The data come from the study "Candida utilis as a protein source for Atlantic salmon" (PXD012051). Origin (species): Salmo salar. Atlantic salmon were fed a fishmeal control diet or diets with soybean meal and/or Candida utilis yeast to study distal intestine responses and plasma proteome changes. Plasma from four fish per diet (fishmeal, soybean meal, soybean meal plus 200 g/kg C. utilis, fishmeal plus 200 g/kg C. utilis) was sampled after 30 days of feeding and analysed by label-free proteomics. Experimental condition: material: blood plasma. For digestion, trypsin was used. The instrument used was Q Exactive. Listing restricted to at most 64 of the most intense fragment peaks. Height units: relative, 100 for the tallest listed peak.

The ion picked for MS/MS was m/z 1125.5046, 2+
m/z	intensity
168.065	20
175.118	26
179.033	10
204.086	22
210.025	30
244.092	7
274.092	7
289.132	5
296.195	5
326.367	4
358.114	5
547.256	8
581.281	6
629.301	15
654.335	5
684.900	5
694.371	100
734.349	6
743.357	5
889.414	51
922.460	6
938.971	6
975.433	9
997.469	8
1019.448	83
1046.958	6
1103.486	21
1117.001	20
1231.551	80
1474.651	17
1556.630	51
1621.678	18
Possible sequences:
- TGGAADRFGADSFGMDLGAFMR: high, 90%
Error: -2.1 ppm; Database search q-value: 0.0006; Protein match: Fibrinogen alpha chain (LOC106578169, A0A1S3N9Y0); Location: 446-467; Species: Salmo salar; Order taken from the database: T1-D6, G9-D11, S12-F13, G14-D16, G18-M21
Matched peaks: 175.118 y1; 581.281 y5; 694.371 y6; 997.469 y9; 1231.551 y11; 1474.651 y14; 889.414 y16 2+; 629.301 b7; 1019.448 b11; 1556.630 b16; 289.132 y2-NH3; 1117.001 p-NH3 2+; 244.092 internal-GAD